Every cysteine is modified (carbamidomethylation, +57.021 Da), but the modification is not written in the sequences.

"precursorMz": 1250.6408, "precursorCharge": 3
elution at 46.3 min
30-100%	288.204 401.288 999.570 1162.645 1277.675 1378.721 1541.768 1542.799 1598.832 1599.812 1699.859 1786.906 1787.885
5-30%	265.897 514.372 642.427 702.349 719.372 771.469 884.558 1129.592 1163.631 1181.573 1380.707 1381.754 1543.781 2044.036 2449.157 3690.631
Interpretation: YSIGIANPISLNVNSYGTVSTGYTDYDLEQIILR (99%)
Mods: none
Formula: C168H261N41O56
Calculated mass: 3748.8836 Da
Precursor error: +4.5 ppm
Explained intensity: 67%
Cleavages seen: 15 of 33
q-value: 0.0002
Measured neutral mass: 3748.901 Da
Assignments:
288.204,y2
401.288,y3
514.372,y4
642.427,y5
702.349,b7-NH3
719.372,b7
771.469,y6
884.558,y7
999.570,y8
1162.645,y9
1277.675,y10
1378.721,y11
1541.768,y12
1599.812,y29-H2O²⁺
1699.859,y14
1786.906,y15
2044.036,y18

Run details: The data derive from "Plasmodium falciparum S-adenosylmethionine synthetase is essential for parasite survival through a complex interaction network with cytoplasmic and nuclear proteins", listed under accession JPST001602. The sample: organism: Plasmodium falciparum; strain: NF54; extract: streptavidin pull-down of biotinylated proteins; method: nanoLC-MS/MS Orbitrap Exploris 480 DDA positive mode. Protease for the digest: trypsin. Precursors were fragmented using HCD.